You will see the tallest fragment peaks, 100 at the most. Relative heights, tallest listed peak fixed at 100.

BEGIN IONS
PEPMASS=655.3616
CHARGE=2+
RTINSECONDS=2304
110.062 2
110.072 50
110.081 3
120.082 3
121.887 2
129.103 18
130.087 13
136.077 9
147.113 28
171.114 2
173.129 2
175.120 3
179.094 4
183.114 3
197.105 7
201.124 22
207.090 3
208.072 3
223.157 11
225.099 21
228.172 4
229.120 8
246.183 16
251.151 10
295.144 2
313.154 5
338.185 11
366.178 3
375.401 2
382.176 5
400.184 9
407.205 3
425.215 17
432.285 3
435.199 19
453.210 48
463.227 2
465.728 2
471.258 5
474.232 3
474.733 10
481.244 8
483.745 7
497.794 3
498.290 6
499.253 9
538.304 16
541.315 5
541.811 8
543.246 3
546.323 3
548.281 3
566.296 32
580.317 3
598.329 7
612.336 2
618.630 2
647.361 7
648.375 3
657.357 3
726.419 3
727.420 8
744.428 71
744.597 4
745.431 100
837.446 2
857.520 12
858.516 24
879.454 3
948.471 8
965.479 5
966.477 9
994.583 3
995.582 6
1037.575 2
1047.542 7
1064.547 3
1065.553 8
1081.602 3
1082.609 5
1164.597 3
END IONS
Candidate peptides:
1. DLSHIPTNSVVK (prob. 99%)
Modified residues: none; Calculated monoisotopic mass: 1308.7038 Da; Precursor error: +3.7 ppm; Matched intensity: 63%; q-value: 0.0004; From protein: Malate dehydrogenase, mitochondrial (MDH1, P17505); Residues: 60-71; Peptide ends: one end was not made by the enzyme; Residues whose order the peaks leave open: D1-L2
Peak identities: 110.07 is immonium H, 129.10 is y1-18, 130.09 is y1-17, 147.11 is y1, 197.11 is int. SH-28, 201.12 is a2, 207.09 is int. SH-18, 223.16 is int. HI-28, 225.10 is int. SH, 228.17 is y2-18, 229.12 is b2, 246.18 is y2, 251.15 is int. HI, 295.14 is int. PTN-18, 313.15 is int. PTN, 338.19 is int. LSH, 400.18 is int. PTNS, 425.22 is a4, 432.29 is y4, 435.20 is b4-18, 453.21 is b4, 474.23 is b9-18^2+, 474.73 is b9-17^2+, 497.79 is y9^2+, 499.25 is int. PTNSV, 538.30 is a5, 541.32 is y10^2+, 546.32 is y5, 548.28 is b5-18, 566.30 is b5, 647.36 is y6, 726.42 is y7-18, 744.43 is y7, 857.52 is y8, 965.48 is b9, 994.58 is y9, 1064.55 is b10, 1081.60 is y10

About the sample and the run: Taxonomy: Saccharomyces cerevisiae. Experimental condition: material: mitochondria; genotype: wild type; method: Orbitrap Exploris 480, DDA positive mode. Enzymatic digestion was performed using trypsin. The experiment used HCD for fragmentation.